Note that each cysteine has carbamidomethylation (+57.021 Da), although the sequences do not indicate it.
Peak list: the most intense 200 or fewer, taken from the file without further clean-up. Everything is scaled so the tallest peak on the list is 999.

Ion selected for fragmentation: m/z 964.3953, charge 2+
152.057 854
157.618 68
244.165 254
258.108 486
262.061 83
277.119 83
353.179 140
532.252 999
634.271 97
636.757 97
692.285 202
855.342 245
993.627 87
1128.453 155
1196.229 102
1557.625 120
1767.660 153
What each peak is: b_2 = 258.11, b_3-H2O = 353.18, y_4 = 532.25, y_5 = 692.29, y_6 = 855.34, y_8 = 1128.45, y_12 = 1557.63
First choice: EQLGEQDSWYCPQCK
Match confidence: 0.90
PTMs: only the fixed ones | Elemental formula: C81H118N22O29S2 | Mass error: -6.0 ppm | Backbone bonds with an ion: 6 of 14 | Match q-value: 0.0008 | From protein: Ubiquitin carboxyl-terminal hydrolase (usp-4, V6CJY2) | Protein positions: 791-805 | Precursor neutral mass: 1926.776 Da | Order taken from the database: E1-Q2, G4-D7, S8-W9, P12-K15

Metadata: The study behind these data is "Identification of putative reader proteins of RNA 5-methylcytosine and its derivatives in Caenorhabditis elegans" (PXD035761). organism=Caenorhabditis elegans. Conditions of this sample: material: whole worm lysate, RNA bait pulldown; time: gravid adult; medium: NGM plates with E. coli HB101. The proteins were cleaved with trypsin. MS/MS acquired on Q Exactive. Charge deconvolution was applied to those fragments whose charge was readable.